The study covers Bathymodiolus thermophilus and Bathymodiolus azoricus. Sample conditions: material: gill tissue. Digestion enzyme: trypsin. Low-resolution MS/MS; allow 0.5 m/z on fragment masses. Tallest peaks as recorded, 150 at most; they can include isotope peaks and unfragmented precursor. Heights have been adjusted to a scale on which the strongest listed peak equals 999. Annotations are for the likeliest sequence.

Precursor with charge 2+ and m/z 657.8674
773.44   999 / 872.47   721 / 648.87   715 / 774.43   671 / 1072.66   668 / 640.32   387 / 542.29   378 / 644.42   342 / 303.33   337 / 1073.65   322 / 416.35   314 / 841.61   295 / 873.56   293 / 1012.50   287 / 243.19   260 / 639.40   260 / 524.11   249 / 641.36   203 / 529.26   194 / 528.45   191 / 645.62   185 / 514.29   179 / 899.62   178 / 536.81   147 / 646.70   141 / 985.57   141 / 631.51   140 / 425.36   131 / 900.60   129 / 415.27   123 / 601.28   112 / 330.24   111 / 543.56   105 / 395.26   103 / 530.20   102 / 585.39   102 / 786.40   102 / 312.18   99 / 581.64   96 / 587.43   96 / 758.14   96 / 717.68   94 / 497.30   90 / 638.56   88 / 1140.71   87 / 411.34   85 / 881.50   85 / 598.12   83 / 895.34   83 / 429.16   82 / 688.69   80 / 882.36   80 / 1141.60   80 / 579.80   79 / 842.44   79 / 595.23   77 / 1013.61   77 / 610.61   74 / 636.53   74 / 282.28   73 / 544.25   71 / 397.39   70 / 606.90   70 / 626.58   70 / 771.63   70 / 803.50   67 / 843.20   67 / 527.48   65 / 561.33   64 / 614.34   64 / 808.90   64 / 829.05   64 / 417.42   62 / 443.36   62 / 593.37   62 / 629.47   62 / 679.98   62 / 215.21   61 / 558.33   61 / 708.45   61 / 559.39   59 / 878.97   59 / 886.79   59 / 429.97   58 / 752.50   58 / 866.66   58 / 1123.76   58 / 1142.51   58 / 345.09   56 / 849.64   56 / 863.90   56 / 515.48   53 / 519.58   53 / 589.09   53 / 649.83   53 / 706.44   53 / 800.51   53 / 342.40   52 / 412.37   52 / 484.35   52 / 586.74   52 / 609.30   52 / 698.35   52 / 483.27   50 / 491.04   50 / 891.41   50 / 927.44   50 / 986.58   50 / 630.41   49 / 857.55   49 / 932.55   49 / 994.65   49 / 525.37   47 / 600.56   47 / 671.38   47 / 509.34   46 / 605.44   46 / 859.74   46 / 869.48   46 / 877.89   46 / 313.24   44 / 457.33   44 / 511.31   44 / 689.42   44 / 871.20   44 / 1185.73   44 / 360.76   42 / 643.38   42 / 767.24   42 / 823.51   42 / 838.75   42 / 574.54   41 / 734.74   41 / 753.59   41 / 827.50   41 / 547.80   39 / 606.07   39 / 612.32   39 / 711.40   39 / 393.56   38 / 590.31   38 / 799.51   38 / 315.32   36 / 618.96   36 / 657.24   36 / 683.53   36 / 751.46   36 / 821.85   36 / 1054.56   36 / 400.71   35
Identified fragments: 215.21: a2, 243.19: b2, 303.33: y2, 312.18: b3-H2O, 330.24: b3, 415.27: a4, 416.35: y3, 417.42: y3 isotope, 425.36: b4-H2O, 443.36: b4, 529.26: y4, 536.81: y9++, 542.29: b5, 601.28: y10++, 644.42: y5, 648.87: precursor-H2O++, 671.38: b6, 773.44: y6, 786.40: b7, 872.47: y7, 873.56: y7 isotope, 881.50: b8-H2O, 899.62: b8, 900.60: b8 isotope, 985.57: y8, 986.58: y8 isotope, 994.65: b9-H2O, 1012.50: b9, 1013.61: b9 isotope, 1072.66: y9, 1073.65: y9 isotope, 1140.71: b10
What it could be:
1) LESLVEDLIQR - firm, 99%
Calculated mass: 1313.7191 Da
Error: +0.9 ppm
Bond coverage: 10 of 10
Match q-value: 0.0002
Neutral mass: 1313.720 Da